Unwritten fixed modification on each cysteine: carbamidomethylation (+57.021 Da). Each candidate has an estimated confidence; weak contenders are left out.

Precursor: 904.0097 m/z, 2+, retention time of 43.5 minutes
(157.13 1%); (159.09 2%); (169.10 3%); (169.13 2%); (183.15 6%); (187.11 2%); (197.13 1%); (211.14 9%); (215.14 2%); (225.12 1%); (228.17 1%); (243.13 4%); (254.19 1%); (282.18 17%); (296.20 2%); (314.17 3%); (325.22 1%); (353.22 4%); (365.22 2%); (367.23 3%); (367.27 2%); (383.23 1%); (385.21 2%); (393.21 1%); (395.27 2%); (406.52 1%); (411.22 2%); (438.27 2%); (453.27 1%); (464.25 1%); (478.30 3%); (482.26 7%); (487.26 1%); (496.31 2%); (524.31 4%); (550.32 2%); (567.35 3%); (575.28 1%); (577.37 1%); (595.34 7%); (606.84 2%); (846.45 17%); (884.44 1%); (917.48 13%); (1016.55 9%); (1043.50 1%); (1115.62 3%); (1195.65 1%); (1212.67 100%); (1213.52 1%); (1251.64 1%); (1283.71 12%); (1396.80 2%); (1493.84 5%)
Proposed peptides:
- IEAPLAPVVAPVYSQPR, probability 0.99
PTMs: none; Error: +0.5 ppm; Matched intensity: 87%; Bond coverage: 10 of 16; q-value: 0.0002; Protein's organism: Drosophila melanogaster; Precursor neutral mass: 1806.005 Da
Labelled peaks:
y4	487.26
y7	846.45
y8	917.48
y9	1016.55
y10	1115.62
y11	1212.67
y11^2	606.84
y12	1283.71
y13	1396.80
y14	1493.84
b2	243.13
b3	314.17
b4	411.22
b5	524.31
b6	595.34
y11-NH3	1195.65
b2-H2O	225.12
b4-H2O	393.21
a2	215.14
a4	383.23
a5	496.31
a6	567.35
int(AP)	169.10
int(PV-CO)	169.13
int(PL-CO)	183.15
int(PV)	197.13
int(PL)	211.14
int(APL)	282.18
int(PVV)	296.20
int(APLA)	353.22
int(APVV)	367.23
int(PLAPV)	478.30
int(PVYSQ)	575.28
int(PLAPVV)	577.37

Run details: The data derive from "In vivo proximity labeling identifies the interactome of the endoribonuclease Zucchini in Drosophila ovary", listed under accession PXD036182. Organism: Drosophila melanogaster. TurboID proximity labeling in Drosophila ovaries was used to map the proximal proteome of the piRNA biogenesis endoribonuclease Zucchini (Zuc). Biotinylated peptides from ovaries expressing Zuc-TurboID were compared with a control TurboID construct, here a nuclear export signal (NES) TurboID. Recorded for this sample: material: ovary; extract: streptavidin-enriched biotinylated peptides. Proteins were subjected to digestion with trypsin. MS2 spectra: HCD, acquired on Orbitrap Eclipse.